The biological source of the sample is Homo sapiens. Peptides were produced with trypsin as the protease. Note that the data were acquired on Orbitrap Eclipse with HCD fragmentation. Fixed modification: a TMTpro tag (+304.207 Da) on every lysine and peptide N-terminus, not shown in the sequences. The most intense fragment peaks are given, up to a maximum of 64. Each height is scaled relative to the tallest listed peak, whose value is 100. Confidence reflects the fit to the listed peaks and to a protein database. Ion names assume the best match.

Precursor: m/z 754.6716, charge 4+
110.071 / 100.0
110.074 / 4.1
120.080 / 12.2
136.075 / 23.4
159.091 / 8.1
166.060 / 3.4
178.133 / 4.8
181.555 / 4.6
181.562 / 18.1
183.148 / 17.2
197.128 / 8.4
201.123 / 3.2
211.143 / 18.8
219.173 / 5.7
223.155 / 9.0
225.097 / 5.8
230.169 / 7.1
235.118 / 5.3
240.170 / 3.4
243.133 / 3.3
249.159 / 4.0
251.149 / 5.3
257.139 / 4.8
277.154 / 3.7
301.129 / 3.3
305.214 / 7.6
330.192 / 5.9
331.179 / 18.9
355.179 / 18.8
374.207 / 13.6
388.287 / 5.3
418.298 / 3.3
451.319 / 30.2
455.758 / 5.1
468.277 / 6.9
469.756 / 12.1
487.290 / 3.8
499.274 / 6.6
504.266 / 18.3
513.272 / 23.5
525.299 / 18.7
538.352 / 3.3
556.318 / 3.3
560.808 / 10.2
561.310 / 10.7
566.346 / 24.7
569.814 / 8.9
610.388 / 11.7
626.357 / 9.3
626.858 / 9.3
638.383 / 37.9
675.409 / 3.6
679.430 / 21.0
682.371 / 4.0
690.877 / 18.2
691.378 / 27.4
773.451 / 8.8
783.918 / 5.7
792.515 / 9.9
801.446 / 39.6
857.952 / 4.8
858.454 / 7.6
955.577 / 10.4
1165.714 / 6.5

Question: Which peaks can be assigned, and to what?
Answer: y1 +K at 451.319, y2 +D at 566.346, y3 +L at 679.430, y4 +L at 792.515, y5 +Y at 955.577, y7 +PL at 1165.714, b1 +Y at 468.277, b2 +G at 525.299, b3 +L at 638.383, b4 +Y at 801.446, b5++ +H at 469.756, b6++ +S at 513.272, b7++ +L at 569.814, b8++ +L at 626.357, b9++ +E at 690.877, b10++ +W at 783.918, b6-H2O++ at 504.266, b7-H2O++ at 560.808, a3 at 610.388, a4 at 773.451, int. PL-CO at 183.148, int. SL at 201.123, int. PL at 211.143, int. HS at 225.097, int. HP at 235.118, int. LE at 243.133, int. LY-CO at 249.159, int. LY at 277.154, int. YH at 301.129, int. PLY at 374.207, int. PLYL at 487.290, imm. H at 110.071, imm. F at 120.080, imm. Y at 136.075, imm. W at 159.091, intact tag at 305.214, b7-H2O++ iso1 at 561.310, b8++ iso1 at 626.858, b9++ iso1 at 691.378

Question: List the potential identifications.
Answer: YGLYHSLLEWFHPLYLLDK, probability 99%

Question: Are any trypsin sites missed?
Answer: Count: 0.

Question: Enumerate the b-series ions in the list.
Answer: b1, b2, b3, b4, b5, b6, b7, b8, b9 and b10.

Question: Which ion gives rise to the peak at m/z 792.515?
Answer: It is y4 at m/z 792.515: the last 4 residues (LLDK), charge 1+.

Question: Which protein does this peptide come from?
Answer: Tissue alpha-L-fucosidase (FUCA1, P04066), residues 179 to 197.